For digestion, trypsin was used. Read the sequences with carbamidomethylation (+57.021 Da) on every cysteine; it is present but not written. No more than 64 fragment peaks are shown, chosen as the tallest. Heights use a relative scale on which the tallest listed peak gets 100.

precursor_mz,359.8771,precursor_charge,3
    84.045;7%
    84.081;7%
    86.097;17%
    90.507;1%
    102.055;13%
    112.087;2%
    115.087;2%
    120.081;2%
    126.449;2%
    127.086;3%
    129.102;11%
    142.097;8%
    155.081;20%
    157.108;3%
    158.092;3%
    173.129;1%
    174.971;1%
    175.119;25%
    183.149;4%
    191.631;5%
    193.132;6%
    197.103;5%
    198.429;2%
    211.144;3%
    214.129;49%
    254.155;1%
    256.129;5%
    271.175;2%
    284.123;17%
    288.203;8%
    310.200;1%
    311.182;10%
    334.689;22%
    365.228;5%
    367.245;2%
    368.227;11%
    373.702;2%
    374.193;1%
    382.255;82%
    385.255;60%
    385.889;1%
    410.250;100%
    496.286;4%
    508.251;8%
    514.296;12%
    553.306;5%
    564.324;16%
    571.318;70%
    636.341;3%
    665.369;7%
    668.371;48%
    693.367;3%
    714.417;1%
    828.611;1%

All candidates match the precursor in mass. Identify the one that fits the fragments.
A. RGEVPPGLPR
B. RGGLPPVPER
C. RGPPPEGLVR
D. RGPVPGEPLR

D - RGPVPGEPLR. Match counts for b and y ions: 7 for A, 2 for B, 3 for C and 14 for D.

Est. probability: 99%
Ion assignments:
410.250,b4
382.255,a4
571.318,y5
385.255,y3
214.129,b2
668.371,y6
175.119,y1
334.689,y6(2+)
155.081,int. GP
284.123,int. PGE
86.097,imm(L/I)
564.324,b6
102.055,imm(E)
514.296,y4
368.227,y3-NH3
311.182,b3
288.203,y2
665.369,a7
84.045,imm(E-H2O)
193.132,y3(2+)
553.306,y5-H2O
197.103,b2-NH3
496.286,y4-H2O
183.149,int. PL-CO
127.086,int. GP-CO
211.144,int. PL
157.108,y1-H2O
158.092,y1-NH3
693.367,b7
271.175,y2-NH3
112.087,imm(R-NH3)
367.245,y3-H2O
254.155,b5(2+)